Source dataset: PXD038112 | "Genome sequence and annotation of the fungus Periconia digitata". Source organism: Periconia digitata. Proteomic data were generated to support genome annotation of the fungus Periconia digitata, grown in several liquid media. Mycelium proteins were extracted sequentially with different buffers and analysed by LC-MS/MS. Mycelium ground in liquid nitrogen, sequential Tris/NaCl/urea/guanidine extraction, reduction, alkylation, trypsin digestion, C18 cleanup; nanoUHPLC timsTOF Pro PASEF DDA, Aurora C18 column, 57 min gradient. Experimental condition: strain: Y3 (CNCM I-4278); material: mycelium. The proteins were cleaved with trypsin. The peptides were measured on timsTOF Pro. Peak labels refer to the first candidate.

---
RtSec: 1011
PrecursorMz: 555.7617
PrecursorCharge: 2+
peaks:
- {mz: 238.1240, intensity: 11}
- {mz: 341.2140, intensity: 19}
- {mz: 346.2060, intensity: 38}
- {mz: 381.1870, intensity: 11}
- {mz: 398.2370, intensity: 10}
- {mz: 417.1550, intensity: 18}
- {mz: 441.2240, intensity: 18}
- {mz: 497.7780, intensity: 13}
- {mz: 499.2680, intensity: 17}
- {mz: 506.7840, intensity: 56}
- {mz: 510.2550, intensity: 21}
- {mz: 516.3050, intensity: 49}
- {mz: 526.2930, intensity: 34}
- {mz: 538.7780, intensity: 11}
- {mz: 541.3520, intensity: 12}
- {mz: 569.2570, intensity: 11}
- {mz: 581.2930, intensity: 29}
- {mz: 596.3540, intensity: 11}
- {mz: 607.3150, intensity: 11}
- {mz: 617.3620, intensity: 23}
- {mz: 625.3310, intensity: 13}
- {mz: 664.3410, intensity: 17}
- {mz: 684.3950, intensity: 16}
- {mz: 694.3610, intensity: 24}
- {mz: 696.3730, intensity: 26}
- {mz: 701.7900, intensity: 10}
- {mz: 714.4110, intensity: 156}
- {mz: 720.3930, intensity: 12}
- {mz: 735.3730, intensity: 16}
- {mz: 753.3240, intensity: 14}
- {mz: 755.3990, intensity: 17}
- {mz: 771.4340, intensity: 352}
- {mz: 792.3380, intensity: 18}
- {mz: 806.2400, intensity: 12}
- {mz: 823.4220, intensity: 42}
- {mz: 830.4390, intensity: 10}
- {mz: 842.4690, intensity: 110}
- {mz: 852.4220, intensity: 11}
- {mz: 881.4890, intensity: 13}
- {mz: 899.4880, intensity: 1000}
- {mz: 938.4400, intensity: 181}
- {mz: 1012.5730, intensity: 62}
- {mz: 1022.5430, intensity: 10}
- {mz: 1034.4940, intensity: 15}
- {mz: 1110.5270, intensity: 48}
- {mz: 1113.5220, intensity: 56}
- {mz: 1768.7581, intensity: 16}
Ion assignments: 417.1550 (b4), 510.2550 (y4), 581.2930 (y5), 823.4220 (y7), 938.4400 (y8), 1110.5270 (precursor)
Peptide: TADEIAEYAK - 0.90
Calculated mass: 1109.5241 Da
Precursor error: -13.7 ppm
Backbone bonds with an ion: 5 of 9
Source protein: Uncharacterized protein (PDIGIT_LOCUS3848, A0A9W4U6S4)
Residues: 905-914
Species: Periconia digitata
Observed mass: 1109.509 Da
Residues the ladder does not order: T1-A2, E7-K10